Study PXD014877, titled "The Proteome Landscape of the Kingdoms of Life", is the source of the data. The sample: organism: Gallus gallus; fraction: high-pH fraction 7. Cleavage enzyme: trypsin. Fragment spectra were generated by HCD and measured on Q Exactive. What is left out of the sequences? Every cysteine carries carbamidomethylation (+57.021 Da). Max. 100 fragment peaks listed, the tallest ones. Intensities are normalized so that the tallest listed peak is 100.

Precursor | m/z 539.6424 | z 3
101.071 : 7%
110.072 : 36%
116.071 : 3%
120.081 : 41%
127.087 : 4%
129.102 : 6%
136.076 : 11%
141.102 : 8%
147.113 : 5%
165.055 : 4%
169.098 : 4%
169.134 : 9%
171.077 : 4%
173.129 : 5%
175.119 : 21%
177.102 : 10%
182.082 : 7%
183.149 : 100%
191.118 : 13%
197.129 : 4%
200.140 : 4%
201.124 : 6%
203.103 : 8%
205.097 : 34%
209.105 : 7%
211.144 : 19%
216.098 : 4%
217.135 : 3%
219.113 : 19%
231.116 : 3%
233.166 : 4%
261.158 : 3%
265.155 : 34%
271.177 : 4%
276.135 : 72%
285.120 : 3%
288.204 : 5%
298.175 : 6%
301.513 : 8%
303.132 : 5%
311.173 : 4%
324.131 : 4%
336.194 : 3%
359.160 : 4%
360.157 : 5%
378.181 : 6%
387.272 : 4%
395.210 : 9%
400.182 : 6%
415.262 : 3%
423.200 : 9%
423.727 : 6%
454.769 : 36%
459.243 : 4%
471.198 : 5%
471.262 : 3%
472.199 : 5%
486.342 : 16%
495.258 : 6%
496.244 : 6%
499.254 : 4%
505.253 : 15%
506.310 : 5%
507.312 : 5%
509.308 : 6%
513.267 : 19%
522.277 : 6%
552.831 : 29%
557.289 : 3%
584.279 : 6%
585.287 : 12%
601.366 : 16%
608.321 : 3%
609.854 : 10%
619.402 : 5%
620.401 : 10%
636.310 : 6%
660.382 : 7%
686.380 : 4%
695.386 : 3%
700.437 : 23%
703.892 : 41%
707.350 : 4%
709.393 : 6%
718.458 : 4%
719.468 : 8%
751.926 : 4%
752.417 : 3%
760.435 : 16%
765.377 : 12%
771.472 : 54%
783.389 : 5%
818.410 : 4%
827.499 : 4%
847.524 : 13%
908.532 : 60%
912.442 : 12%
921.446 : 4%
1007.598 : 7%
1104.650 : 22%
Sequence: PISTNPVHAVDVVLR
Conf.: confident, 99%
PTMs: none
Elemental formula: C72H121N21O21
Monoisotopic mass: 1615.9046 Da
Observed mass: 1615.905 Da
Peak labels: a(2) 183.149, y(8) 908.532, y(7) 771.472, y(13)++ 703.892, H immonium 110.072, y(8)++ 454.769, y(10)++ 552.831, y(6) 700.437, y(10) 1104.650, y(1) 175.119, b(2) 211.144, b(5) 513.267, y(4) 486.342, y(5) 601.366, y(14)++ 760.435, y(11)++ 609.854, int PV-CO 169.134, int HAVD 423.200, y(9) 1007.598, int HA 209.105, y(12)++ 660.382, b(7) 709.393, b(8)++ 423.727, int STNP 400.182, b(5)-H2O 495.258, b(5)-NH3 496.244, int IS 201.124, b(3) 298.175, int STN 303.132, int IS-CO 173.129, y(2) 288.204, int NPV 311.173, y(2)-NH3 271.177, b(9)++ 459.243, int PV 197.129, y(3) 387.272, int TN 216.098, y(14)-NH3++ 751.926, y(13)-NH3++ 695.386, b(11)-H2O++ 557.289, int STN-H2O 285.120